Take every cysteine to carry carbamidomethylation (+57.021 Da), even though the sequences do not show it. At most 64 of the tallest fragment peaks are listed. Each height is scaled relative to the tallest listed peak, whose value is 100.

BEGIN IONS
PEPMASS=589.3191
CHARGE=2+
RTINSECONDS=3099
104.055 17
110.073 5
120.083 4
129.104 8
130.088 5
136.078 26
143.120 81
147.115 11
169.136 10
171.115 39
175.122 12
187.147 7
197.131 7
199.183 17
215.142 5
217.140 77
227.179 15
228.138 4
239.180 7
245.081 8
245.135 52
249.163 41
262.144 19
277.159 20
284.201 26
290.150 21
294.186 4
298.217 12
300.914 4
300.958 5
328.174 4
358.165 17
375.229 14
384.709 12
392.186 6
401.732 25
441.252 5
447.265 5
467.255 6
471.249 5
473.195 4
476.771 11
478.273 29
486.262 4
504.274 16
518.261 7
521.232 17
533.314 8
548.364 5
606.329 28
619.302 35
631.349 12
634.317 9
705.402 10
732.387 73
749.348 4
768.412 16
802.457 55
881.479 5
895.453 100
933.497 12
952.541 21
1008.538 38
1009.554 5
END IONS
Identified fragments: a2 at 217.140, y8 at 802.457, b2 at 245.135, y4 at 478.273, y6 at 606.329, y8(2+) at 401.732, y2-NH3 at 277.159, b3-H2O at 358.165, immonium M at 104.055, y9 at 933.497, y1 at 147.115, y7 at 705.402, y1-H2O at 129.104, y9(2+) at 467.255, y1-NH3 at 130.088, immonium F at 120.083, int VGA at 228.138, y2 at 294.186, int MPV at 328.174
Possible peptides:
  MIMPVGAPSFK (near certain, 99%)
Error: +17.1 ppm; Cleavages seen: 7 of 10; Residues the ladder does not order: M1-I2, G6-A7, P8-S9

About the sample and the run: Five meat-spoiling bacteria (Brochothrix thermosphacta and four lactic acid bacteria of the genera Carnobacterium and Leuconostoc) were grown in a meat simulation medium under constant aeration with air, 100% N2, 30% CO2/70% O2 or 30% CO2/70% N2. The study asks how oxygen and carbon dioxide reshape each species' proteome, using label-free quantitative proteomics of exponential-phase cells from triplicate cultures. Enzyme: trypsin. Instrument = Q Exactive HF-X; fragmentation = HCD.